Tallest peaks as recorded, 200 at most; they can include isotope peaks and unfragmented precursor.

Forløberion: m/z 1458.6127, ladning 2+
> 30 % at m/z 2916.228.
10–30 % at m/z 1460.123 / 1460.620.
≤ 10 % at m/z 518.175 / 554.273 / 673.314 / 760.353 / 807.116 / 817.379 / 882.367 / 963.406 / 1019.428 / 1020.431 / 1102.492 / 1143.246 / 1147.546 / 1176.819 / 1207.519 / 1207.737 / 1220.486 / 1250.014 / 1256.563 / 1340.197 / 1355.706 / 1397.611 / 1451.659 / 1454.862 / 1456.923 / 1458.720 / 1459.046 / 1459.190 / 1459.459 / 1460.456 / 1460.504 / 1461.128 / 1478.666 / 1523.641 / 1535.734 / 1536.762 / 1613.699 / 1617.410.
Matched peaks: 673.31: y5; 760.35: y6 +S; 817.38: y7 +G; 1019.43: y9 +SD; 963.41: b9-H2O; 1220.49: b11-H2O; 2916.23: precursor; 1020.43: y9 13C
First choice: TWMGGFDSVQEGVWMWSDGSTFDYK 60%; or something else 40%
Observed mass: 2915.211 Da

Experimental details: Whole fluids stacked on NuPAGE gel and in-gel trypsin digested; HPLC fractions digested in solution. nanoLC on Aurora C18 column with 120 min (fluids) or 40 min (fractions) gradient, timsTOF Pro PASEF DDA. The enzyme used for digestion was trypsin. MS used: timsTOF Pro.